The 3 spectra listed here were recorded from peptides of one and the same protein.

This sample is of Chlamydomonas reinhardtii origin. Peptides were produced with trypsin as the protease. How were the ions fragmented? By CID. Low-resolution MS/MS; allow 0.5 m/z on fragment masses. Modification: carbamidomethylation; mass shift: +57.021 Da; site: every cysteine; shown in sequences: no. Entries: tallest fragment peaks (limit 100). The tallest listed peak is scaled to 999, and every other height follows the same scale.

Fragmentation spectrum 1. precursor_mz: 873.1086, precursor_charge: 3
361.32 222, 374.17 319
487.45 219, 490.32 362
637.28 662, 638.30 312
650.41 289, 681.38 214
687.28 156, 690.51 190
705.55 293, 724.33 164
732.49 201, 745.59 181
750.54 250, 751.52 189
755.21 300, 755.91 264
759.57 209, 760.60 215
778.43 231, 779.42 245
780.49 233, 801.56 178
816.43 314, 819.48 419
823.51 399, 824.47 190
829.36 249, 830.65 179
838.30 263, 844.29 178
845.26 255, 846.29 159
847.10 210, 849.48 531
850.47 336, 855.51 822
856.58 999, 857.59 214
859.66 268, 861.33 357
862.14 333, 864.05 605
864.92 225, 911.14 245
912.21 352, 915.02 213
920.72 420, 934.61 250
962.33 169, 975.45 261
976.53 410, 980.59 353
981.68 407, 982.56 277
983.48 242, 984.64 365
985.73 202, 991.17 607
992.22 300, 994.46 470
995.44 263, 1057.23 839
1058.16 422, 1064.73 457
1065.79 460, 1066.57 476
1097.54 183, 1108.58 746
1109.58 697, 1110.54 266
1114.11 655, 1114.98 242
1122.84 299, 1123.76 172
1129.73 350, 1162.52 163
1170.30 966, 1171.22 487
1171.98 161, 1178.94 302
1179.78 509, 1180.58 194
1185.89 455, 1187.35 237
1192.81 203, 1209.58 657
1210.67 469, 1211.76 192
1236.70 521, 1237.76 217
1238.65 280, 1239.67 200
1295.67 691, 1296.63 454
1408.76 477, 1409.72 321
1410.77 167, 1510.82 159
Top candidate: IFILYQAMEEGLTNDELFELTK
Chance of being right: 99%
Peak annotations:
- 361.32: y3
- 374.17: b3
- 487.45: b4
- 490.32: y4
- 637.28: y5
- 638.30: y5 isotope
- 650.41: b5
- 681.38: y12-H2O^2
- 690.51: y12^2
- 750.54: y6
- 755.21: y13^2 or b13^2
- 778.43: b6
- 819.48: y14^2
- 849.48: b7
- 850.47: b7 isotope
- 920.72: y16^2
- 934.61: b16^2
- 980.59: b8
- 984.64: y17^2
- 991.17: b17^2
- 994.46: y8
- 995.44: y8 isotope
- 1064.73: b18^2
- 1108.58: y9
- 1122.84: y19^2
- 1178.94: y20^2
- 1185.89: b20^2
- 1209.58: y10
- 1210.67: y10 isotope
- 1238.65: b10
- 1239.67: b10 isotope
- 1295.67: b11
- 1296.63: b11 isotope
- 1408.76: b12
- 1409.72: b12 isotope

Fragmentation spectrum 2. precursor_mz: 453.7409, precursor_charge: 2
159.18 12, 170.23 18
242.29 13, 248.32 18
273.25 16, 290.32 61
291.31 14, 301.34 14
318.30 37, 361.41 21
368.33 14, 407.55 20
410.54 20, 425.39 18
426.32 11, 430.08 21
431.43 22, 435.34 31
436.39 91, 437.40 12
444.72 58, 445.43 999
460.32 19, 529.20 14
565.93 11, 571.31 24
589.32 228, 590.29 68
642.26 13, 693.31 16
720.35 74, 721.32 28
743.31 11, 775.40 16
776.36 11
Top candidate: WMEVLTK
Chance of being right: 99%
Peak annotations:
- 290.32: a2
- 318.30: b2
- 361.41: y3
- 444.72: parent-H2O^2
- 571.31: y5-H2O
- 589.32: y5
- 590.29: y5 isotope
- 720.35: y6
- 721.32: y6 isotope

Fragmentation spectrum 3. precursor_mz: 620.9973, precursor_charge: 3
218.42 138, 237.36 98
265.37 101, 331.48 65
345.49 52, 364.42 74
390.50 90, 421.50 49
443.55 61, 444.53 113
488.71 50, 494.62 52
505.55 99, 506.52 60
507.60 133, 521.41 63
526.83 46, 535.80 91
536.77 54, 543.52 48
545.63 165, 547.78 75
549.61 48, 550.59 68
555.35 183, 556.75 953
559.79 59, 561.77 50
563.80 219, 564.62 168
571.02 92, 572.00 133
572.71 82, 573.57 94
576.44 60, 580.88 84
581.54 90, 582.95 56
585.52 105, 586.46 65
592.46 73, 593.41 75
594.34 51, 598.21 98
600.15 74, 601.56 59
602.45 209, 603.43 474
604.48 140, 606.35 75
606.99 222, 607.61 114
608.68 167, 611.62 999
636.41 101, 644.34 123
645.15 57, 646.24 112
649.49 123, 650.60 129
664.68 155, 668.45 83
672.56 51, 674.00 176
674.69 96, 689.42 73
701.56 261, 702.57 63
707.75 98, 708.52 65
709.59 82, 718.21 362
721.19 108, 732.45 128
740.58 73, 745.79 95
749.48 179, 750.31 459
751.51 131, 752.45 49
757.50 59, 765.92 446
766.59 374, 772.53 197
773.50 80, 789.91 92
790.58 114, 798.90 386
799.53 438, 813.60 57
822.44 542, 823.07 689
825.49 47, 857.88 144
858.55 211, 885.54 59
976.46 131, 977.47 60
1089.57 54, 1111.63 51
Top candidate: TYVGPMTPELAEQILAK
Chance of being right: 99%
Peak annotations:
- 265.37: b2
- 331.48: y3
- 364.42: b3
- 443.55: y8^2
- 444.53: y4
- 545.63: b10^2
- 556.75: y10^2
- 572.00: b11-H2O^2
- 580.88: b11^2
- 606.99: y11^2
- 636.41: b12-H2O^2
- 649.49: b6
- 672.56: y12^2
- 701.56: y6
- 702.57: y6 isotope
- 709.59: b13^2
- 721.19: y13^2
- 732.45: b7-H2O
- 749.48: y14^2
- 750.31: b7
- 765.92: b14^2
- 772.53: y7
- 773.50: y7 isotope
- 798.90: y15^2
- 822.44: b15^2
- 857.88: b16^2
- 885.54: y8
- 976.46: b9
- 977.47: b9 isotope
- 1089.57: b10
- 1111.63: y10

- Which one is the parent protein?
  Carbamoyl phosphate synthase arginine-specific large chain, chloroplastic (CHLRE_08g358580v5, A0A2K3DGA4).

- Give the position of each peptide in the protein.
  TYVGPMTPELAEQILAK (144-160), IFILYQAMEEGLTNDELFELTK (515-536), WMEVLTK (769-775).

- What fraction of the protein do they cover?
  The peptides include 46 of the 1177 residues of the protein (4%).